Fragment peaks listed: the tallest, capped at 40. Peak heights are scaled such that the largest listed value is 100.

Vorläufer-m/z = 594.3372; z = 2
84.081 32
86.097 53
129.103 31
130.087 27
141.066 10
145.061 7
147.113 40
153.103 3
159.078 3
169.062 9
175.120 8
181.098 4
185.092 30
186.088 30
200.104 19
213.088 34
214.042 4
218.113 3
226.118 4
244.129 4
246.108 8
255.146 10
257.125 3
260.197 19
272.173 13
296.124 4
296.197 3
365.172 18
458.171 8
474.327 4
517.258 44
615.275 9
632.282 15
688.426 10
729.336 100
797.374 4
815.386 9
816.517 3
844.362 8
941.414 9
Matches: {"ANADKDVTIIK": "99%"}
Modified residues: none | Calculated mass: 1186.6558 Da | Bonds covered: 9 of 10 | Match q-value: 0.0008 | Neutral mass: 1186.660 Da
Ion assignments: 84.081 = imm K-NH3, 86.097 = imm L/I, 129.103 = y1-H2O, 130.087 = y1-NH3, 147.113 = y1, 169.062 = b2-NH3, 186.088 = b2, 257.125 = b3, 260.197 = y2, 474.327 = y4, 615.275 = b6, 688.426 = y6, 797.374 = b8-H2O, 815.386 = b8, 816.517 = y7
Further peaks fit a co-eluting peptide: SGTPDPDMNPR, 2+, precursor 593.76. Ions: 145.061 = b2, 175.120 = y1, 246.108 = b3, 272.173 = y2, 517.258 = y4, 632.282 = y5, 729.336 = y6, 844.362 = y7, 941.414 = y8

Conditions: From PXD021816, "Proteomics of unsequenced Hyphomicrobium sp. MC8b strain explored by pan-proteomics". The biological material was derived from Hyphomicrobium sp. MC8b. Cell pellets lysed in LDS buffer with bead beating; short SDS-PAGE, single gel band in-gel trypsin digestion; nanoLC C18 90-min gradient on Q Exactive HF, Top20 data-dependent HCD, label-free quantification. Experimental condition: strain: MC8b; material: cells; medium: mineral minimal medium; time: exponential phase; genome: PRJEB40967. Digest: trypsin. Source instrument: Q Exactive HF.